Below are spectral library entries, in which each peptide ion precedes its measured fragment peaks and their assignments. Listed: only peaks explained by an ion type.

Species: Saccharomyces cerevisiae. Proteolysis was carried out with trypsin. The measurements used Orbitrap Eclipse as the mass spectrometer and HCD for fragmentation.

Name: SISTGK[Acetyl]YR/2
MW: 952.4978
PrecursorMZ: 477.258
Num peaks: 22
112.087 1 imm(R-NH3)
126.092 13 imm(K(ac)-NH3)
136.076 6 imm(Y)
158.093 3 y(1)-NH3
161.092 2 internal ST-CO
171.077 2 internal ST-H2O
173.129 100 a(2)
175.120 17 y(1)
189.088 1 internal ST
201.124 16 b(2)
270.145 2 b(3)-H2O
288.156 2 b(3)
321.157 3 y(2)-NH3
333.682 1 y(5)++
338.183 4 y(2)
416.213 2 internal STGK[Acetyl]
508.292 1 y(3)
565.311 18 y(4)
666.358 15 y(5)
735.376 3 y(6)-H2O
736.368 3 y(6)-NH3
753.389 91 y(6)
Confidence: 0.99

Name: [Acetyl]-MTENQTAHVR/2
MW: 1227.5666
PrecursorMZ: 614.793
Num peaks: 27
146.064 17 a(1)
174.059 16 b(1)
175.120 59 y(1)
203.103 22 internal TE-CO
213.088 12 internal TE-H2O
231.098 27 internal TE
247.108 13 a(2)
257.096 32 b(2)-H2O
274.189 30 y(2)
275.107 29 b(2)
345.140 12 internal TEN
386.139 20 b(3)-H2O
411.248 42 y(3)
413.220 18 y(7)++
468.737 17 y(8)-H2O++
482.285 45 y(4)
528.266 37 y(9)++
583.333 66 y(5)
605.789 19 p-H2O++
606.279 17 p-NH3++
711.391 50 y(6)
808.407 27 y(7)-NH3
825.434 100 y(7)
937.451 19 y(8)-NH3
954.477 51 y(8)
1038.506 9 y(9)-NH3
1055.524 37 y(9)
Confidence: 0.99

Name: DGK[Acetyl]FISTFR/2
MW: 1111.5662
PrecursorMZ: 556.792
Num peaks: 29
120.081 3 imm(F)
126.092 61 imm(K(ac)-NH3)
143.118 4 imm(K(ac))
158.093 2 y(1)-NH3
173.056 3 b(2)
175.120 11 y(1)
200.140 2 internal GK[Acetyl]-CO
201.124 2 internal IS
228.135 7 internal GK[Acetyl]
290.188 5 internal K[Acetyl]F-CO
305.162 4 y(2)-NH3
315.168 2 a(3)
318.182 3 internal K[Acetyl]F
322.188 3 y(2)
325.152 13 b(3)-H2O
343.162 71 b(3)
375.204 2 internal GK[Acetyl]F
423.236 7 y(3)
470.768 2 y(7)++
472.221 2 b(4)-H2O
490.232 5 b(4)
490.278 2 y(8)-H2O++
493.242 3 y(4)-NH3
510.268 47 y(4)
623.353 55 y(5)
752.411 2 y(6)-H2O
753.399 2 y(6)-NH3
770.421 100 y(6)
940.525 3 y(7)
Confidence: 0.99